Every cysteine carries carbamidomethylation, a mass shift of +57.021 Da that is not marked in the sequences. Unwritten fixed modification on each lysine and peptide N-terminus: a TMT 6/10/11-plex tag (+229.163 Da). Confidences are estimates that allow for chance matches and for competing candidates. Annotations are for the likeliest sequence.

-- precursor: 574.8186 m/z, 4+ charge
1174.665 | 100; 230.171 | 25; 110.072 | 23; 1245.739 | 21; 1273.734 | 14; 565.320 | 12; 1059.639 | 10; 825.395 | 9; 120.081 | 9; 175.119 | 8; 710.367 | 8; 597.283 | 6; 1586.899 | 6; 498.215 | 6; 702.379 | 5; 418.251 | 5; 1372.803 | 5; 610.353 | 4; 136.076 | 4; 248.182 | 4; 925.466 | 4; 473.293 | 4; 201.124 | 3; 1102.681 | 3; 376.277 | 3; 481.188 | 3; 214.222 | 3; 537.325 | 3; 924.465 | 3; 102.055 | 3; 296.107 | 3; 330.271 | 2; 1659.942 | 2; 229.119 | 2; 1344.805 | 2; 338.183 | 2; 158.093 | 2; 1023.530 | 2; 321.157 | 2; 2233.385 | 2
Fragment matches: 175.119 [y1] | 338.183 [y2] | 498.215 [y3] | 597.283 [y4] | 710.367 [y5] | 825.395 [y6] | 924.465 [y7] | 1023.530 [y8] | 418.251 [b2] | 565.320 [b3] | 702.379 [b4] | 1059.639 [b5] | 1174.665 [b6] | 1273.734 [b7] | 1372.803 [b8] | 1586.899 [b10] | 158.093 [y1-NH3] | 321.157 [y2-NH3] | 481.188 [y3-NH3] | 537.325 [a3] | 1245.739 [a7] | 1344.805 [a8] | 201.124 [int. DL-CO] | 229.119 [int. DL] | 473.293 [int. KD] | 610.353 [int. HKD] | 110.072 [immonium H] | 120.081 [immonium F] | 136.076 [immonium Y] | 230.171 [cleaved tag]
Proposed peptide: STFHKDVVVDLVCYR
ID confidence: confident
Modifications: only the fixed ones
Formula: C98[13C]8H168N24[15N]2O28S
Error: +0.1 ppm
Intensity explained: 92%
Cleavages seen: 13 of 14
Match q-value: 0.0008
Protein: 2-oxoglutarate dehydrogenase complex component E1 (OGDH, Q02218)
Position in protein: 495-509
Residues the ladder does not order: S1-T2

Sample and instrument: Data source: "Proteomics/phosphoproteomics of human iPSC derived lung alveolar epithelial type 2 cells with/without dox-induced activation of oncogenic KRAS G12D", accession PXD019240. Derived from Homo sapiens. Sample conditions: strain: iPSC line with NKX2-1 GFP and SFTPC tdTomato reporters; material: iPSC-derived alveolar epithelial type 2 cells; genotype: doxycycline-inducible KRAS G12D in AAVS1; extract: whole proteome; tmt mix: doxycycline vs vehicle. Digestion enzyme: trypsin. Instrument for these spectra: Q Exactive HF-X. Note that fragments of known charge are reported as if singly charged.